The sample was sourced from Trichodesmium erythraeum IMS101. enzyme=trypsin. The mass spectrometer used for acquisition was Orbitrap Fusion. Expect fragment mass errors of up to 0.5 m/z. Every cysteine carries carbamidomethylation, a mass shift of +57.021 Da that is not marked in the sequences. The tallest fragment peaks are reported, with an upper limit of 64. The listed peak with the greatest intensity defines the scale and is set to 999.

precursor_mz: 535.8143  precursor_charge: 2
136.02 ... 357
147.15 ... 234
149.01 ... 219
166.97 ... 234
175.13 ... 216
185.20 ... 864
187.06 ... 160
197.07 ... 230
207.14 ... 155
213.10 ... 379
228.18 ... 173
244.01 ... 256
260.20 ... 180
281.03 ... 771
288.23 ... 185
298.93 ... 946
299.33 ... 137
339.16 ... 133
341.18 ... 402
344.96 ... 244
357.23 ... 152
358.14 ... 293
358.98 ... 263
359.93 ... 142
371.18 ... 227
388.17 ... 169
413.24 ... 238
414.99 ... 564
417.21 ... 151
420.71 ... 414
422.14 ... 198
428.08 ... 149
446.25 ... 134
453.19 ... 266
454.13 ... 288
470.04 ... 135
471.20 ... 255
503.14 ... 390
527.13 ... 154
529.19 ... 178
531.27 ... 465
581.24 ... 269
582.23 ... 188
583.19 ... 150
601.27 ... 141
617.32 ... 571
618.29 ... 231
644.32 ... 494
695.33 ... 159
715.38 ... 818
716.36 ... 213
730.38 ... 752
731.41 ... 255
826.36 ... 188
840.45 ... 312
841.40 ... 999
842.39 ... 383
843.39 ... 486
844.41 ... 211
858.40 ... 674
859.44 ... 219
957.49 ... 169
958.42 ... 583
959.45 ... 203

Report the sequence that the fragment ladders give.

The precursor at m/z 535.8143, charge 2+, has a neutral mass of 1069.614 Da.

y-ion series, C-terminus onward, starting at 19.018 (water plus a proton):
y1 147.15: +128.13 = K/Q
y2 260.20: +113.05 = L/I
y3 388.17: +127.97 = K/Q
y4 503.14: +114.97 = D
y5 617.32: +114.18 = N
y6 730.38: +113.06 = L/I
y7 858.40: +128.02 = K/Q
y8 957.49: +99.09 = V
The gap from the last y ion to the whole peptide (MH+) is 113.13, which corresponds to L/I

The b series is read from the N-terminus and starts from a proton (1.007):
b2 213.10: +212.09 = a gap consistent with D + P, or L/I + V
b3 341.18: +128.08 = K/Q
b4 454.13: +112.95 = L/I

IVQLNDQLK matches; calculated mass 1069.613 Da. Note that the steps do not separate L from I or K from Q.

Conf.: near certain
Fragment matches: 147.15 [y1], 260.20 [y2], 388.17 [y3], 503.14 [y4], 617.32 [y5], 730.38 [y6], 858.40 [y7], 957.49 [y8], 213.10 [b2], 341.18 [b3], 454.13 [b4], 371.18 [y3-17], 185.20 [a2], 618.29 [y5 13C], 731.41 [y6 13C], 859.44 [y7 13C]